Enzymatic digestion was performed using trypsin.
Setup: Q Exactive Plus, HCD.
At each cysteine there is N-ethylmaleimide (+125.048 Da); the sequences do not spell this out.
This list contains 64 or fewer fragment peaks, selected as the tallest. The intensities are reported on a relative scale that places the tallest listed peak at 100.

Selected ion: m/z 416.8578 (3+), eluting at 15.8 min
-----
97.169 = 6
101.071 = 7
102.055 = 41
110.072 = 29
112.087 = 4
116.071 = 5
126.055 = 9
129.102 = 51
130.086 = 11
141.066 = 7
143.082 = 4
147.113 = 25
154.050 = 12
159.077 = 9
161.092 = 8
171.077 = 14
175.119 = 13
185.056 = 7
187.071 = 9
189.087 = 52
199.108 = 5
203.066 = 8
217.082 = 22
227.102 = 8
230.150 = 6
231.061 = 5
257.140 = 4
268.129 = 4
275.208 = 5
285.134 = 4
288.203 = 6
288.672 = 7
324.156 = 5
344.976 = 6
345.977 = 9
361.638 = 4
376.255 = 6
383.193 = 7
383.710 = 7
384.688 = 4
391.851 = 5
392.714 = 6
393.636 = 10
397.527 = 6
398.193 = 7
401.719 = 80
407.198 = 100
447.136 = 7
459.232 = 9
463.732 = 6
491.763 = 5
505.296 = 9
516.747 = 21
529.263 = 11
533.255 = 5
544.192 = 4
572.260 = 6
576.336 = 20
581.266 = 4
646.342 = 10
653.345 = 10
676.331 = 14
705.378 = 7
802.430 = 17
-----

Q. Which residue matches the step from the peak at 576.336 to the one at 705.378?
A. The gap amounts to 129.042; the matching residue is glutamate (E) at residue mass 129.043.

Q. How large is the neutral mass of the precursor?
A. 1247.552 Da. Working: subtract the proton mass 1.00728 from the m/z, then multiply by 3.

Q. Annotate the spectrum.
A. 102.06 = imm E, 129.10 = y1-H2O, 130.09 = y1-NH3, 147.11 = y1, 189.09 = a2, 217.08 = b2, 275.21 = y2, 288.67 = y5++, 376.26 = y3, 392.71 = y7-H2O++, 401.72 = y7++, 447.14 = b4, 459.23 = y8++, 505.30 = y4, 516.75 = y9++, 544.19 = b5, 572.26 = y10-H2O++, 576.34 = y5, 581.27 = y10++, 705.38 = y6, 802.43 = y7

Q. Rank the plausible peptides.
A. SEDDPEAETKK
Certainty: confident

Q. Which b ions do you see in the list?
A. b2, b4 and b5.